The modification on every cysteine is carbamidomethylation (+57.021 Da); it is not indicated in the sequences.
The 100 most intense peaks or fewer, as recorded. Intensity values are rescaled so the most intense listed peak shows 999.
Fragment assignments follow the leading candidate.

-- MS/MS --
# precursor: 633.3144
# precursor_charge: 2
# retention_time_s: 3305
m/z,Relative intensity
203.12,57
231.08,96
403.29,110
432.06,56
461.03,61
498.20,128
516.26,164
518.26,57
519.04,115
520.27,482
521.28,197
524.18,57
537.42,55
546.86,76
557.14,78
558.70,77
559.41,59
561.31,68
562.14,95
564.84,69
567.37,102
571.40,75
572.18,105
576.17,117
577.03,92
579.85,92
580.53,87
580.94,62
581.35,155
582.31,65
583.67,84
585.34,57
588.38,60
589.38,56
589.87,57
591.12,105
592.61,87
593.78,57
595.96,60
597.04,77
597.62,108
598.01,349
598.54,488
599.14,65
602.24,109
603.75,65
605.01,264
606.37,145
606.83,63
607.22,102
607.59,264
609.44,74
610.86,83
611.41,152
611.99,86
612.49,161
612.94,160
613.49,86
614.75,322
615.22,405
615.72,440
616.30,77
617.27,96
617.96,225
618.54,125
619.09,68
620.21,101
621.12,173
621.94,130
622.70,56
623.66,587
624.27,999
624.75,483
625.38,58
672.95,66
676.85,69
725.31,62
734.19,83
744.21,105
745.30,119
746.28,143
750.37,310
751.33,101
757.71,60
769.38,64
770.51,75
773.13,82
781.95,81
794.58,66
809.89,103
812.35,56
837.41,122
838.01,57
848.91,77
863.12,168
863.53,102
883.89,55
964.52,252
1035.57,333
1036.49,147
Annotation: 520.27 y4, 750.37 y6 +DD, 863.53 y7 +L, 964.52 y8 +T, 1035.57 y9 +A, 518.26 y9(2+), 231.08 b2 +MV, 403.29 b4 +AT, 516.26 b5 +L, 746.28 b7 +DD, 617.27 y5-18, 498.20 b5-18, 203.12 a2, 624.27 parent-18(2+), 521.28 y4+i, 751.33 y6+i, 1036.49 y9+i
Assignment: MVATLDDPFTR
Estimated confidence: firm
Modified residues: none; Molecular formula: C55H88N14O18S; Share of listed intensity explained: 27%; Backbone bonds with an ion: 5 of 10; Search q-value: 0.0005; Order not shown by the fragments: M1-V2, P8-R11

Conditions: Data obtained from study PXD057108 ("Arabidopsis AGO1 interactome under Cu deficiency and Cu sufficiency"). The sample analysed here came from Arabidopsis thaliana. Sample conditions: strain: Col-0; material: seedlings; time: 12 days growth; extract: Strep-Tactin affinity purification of TST-AGO1 complexes. Proteins were proteolysed with trypsin. Instrument: Orbitrap Fusion, CID. Fragment tolerance: 0.5 m/z.